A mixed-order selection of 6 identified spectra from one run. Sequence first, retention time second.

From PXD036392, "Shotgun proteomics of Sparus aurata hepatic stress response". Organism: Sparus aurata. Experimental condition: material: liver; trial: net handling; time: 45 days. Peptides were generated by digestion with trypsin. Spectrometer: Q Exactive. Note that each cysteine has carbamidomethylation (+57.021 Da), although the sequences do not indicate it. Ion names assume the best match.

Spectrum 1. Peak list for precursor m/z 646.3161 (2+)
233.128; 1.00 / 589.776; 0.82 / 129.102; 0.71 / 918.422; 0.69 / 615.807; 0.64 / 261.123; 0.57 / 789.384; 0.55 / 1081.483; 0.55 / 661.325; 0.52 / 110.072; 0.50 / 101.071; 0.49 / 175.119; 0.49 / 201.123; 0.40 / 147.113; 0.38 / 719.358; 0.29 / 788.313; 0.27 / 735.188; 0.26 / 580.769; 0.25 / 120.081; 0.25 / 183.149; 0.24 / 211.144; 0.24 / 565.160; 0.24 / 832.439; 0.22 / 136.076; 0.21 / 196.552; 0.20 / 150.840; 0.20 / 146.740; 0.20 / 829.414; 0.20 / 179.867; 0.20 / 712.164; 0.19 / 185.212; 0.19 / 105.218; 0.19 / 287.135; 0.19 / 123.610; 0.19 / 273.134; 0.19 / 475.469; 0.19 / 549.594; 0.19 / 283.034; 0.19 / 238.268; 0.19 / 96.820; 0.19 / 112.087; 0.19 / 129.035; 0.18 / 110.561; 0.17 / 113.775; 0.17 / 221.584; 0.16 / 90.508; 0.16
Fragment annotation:
175.12: y1 +R
661.33: y5
789.38: y6 +Q
918.42: y7 +E
1081.48: y8 +Y
589.78: y9++ +P
211.14: b2 +IP
580.77: y9-H2O++
183.15: a2
101.07: imm(Q)
112.09: imm(R-NH3)
136.08: imm(Y)
Likeliest peptide: IPYEQTEQQR (prob. 0.99)
Eluted at 25.8 min

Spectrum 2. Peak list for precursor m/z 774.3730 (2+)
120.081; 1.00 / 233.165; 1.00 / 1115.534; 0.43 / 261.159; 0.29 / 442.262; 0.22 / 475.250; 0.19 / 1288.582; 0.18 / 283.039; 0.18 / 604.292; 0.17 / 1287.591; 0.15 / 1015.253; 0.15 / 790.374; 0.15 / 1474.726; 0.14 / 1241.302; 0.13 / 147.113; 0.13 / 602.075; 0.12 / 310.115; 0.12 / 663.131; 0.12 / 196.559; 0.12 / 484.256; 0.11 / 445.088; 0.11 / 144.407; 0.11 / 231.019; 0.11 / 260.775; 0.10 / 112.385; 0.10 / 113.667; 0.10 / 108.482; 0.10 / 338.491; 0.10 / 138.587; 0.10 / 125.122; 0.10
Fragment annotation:
147.11: y1 +K
475.25: y4 +QAE
604.29: y5 +E
790.37: y6 +W
1115.53: y9 +PDI
1287.59: y11 +GD
261.16: b2 +FL
233.17: a2
120.08: imm(F)
Likeliest peptide: FLGDPDIWEQAEK (prob. 0.99)
Eluted at 110.9 min

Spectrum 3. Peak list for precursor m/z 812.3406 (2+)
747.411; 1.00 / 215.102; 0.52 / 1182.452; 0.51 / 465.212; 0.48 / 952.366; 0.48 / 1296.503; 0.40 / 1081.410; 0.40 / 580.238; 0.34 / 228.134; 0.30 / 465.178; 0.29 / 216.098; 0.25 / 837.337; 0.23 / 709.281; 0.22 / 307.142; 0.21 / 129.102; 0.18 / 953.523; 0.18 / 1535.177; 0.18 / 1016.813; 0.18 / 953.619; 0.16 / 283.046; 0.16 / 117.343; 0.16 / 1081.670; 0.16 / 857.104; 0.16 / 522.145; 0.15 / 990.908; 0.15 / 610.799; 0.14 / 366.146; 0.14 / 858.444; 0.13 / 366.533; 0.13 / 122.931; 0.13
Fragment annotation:
307.14: y2 +CK
465.21: y4 +GT
580.24: y5 +D
709.28: y6 +E
837.34: y7 +Q
952.37: y8 +D
1081.41: y9 +E
1182.45: y10 +T
1296.50: y11 +N
215.10: b2 +VD
129.10: y1-H2O
216.10: int NT
228.13: int IN
Likeliest peptide: VDINTEDQEDGTCK (prob. 0.99)
Eluted at 28.0 min

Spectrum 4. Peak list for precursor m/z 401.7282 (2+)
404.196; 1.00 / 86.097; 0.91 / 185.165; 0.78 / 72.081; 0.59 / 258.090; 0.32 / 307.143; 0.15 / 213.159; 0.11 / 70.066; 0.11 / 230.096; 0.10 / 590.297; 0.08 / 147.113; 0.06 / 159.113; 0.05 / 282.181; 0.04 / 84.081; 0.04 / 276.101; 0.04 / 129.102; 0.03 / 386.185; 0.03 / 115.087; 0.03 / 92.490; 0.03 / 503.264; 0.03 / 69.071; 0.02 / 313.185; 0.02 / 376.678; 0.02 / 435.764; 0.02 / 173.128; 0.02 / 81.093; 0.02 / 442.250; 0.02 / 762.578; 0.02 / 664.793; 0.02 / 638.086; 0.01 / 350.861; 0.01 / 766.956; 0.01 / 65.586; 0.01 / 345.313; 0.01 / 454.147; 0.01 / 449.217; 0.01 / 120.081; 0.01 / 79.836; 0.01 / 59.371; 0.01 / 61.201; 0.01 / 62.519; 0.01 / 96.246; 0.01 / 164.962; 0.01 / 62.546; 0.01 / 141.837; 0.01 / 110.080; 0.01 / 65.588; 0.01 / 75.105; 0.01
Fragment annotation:
147.11: y1 +K
307.14: y2 +C
404.20: y3 +P
503.26: y4 +V
590.30: y5 +S
213.16: b2 +VI
129.10: y1-H2O
386.19: y3-H2O
282.18: b3-H2O
185.17: a2
230.10: int PC-CO
258.09: int PC
70.07: imm(P)
72.08: imm(V)
84.08: imm(K-NH3)
86.10: imm(L/I)
Likeliest peptide: VISVPCK (prob. 0.99)
Eluted at 28.5 min

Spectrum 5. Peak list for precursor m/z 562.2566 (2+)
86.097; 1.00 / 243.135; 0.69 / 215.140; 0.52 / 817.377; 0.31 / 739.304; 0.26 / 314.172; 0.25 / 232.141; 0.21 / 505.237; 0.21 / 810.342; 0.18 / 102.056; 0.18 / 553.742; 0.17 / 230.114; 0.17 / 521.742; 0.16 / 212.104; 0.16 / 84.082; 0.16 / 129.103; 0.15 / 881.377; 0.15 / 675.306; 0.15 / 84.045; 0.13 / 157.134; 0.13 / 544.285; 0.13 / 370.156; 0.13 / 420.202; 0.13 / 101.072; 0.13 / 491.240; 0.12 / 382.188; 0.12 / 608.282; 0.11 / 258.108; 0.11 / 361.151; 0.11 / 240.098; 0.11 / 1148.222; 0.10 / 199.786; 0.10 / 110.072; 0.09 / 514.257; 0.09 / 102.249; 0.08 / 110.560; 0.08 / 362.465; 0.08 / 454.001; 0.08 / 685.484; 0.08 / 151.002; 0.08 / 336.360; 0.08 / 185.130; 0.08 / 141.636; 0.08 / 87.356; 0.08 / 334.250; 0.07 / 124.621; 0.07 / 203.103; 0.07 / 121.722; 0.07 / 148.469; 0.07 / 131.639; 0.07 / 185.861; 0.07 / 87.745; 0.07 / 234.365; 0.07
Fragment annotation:
232.14: y2 +GR
505.24: y5 +SGE
739.30: y7 +SM(ox)
370.16: y7++
810.34: y8 +A
881.38: y9 +A
243.14: b2 +IE
314.17: b3 +A
675.31: y7-CH4SO
361.15: y7-H2O++
817.38: y9-CH4SO
215.14: a2
553.74: precursor-NH3++
212.10: int AAS-H2O
230.11: int AAS
84.05: imm(E-H2O)
86.10: imm(L/I)
102.06: imm(E)
Likeliest peptide: IEAASM(ox)SGEGR (prob. 0.99)
Eluted at 19.3 min

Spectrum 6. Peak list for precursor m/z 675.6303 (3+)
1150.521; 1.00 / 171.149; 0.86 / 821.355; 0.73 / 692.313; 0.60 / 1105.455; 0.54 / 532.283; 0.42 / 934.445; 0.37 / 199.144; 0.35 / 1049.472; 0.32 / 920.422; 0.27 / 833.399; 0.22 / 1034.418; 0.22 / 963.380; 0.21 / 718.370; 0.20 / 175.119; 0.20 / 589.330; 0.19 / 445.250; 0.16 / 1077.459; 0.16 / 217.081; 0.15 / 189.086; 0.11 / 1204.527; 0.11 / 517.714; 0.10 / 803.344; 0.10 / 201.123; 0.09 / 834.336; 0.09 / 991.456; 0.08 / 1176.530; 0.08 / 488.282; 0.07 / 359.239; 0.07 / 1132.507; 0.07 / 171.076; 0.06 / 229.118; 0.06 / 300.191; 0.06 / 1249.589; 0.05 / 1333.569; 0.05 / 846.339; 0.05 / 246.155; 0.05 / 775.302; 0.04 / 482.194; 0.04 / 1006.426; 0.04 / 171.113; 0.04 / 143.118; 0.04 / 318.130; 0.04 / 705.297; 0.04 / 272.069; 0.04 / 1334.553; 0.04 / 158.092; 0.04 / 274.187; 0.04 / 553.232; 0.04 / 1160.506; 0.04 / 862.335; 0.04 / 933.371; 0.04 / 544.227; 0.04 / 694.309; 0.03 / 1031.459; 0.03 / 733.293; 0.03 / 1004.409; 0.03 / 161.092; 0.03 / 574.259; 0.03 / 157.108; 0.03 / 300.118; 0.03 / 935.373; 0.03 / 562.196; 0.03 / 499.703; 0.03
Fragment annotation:
175.12: y1 +R
274.19: y2 +V
445.25: y4 +GN
532.28: y5 +S
692.31: y6 +C
821.36: y7 +E
920.42: y8 +V
991.46: y9 +A
189.09: b2 +TS
574.26: b5 +NDR
705.30: b6 +M
834.34: b7 +E
963.38: b8 +E
482.19: b8++
1034.42: b9 +A
517.71: b9++
1105.46: b10 +A
553.23: b10++
1204.53: b11 +V
1333.57: b12 +E
157.11: y1-H2O
158.09: y1-NH3
803.34: y7-H2O
171.08: b2-H2O
544.23: b10-H2O++
161.09: a2
1006.43: a9
1077.46: a10
1176.53: a11
143.12: int AV-CO
171.11: int AV
201.12: int VE-CO
229.12: int VE
Likeliest peptide: TSNDRMEEAAVECSGNVR (prob. 0.99)
Probable co-eluting peptide: VVTDTDETELAR (2+, m/z 674.83): b2 199.14, y2 246.16, b3 300.19, y3 359.24, y4 488.28, y5 589.33, y6 718.37, y7 833.40, y8 934.45, y9 1049.47, y10 1150.52, y11 1249.59
Eluted at 38.1 min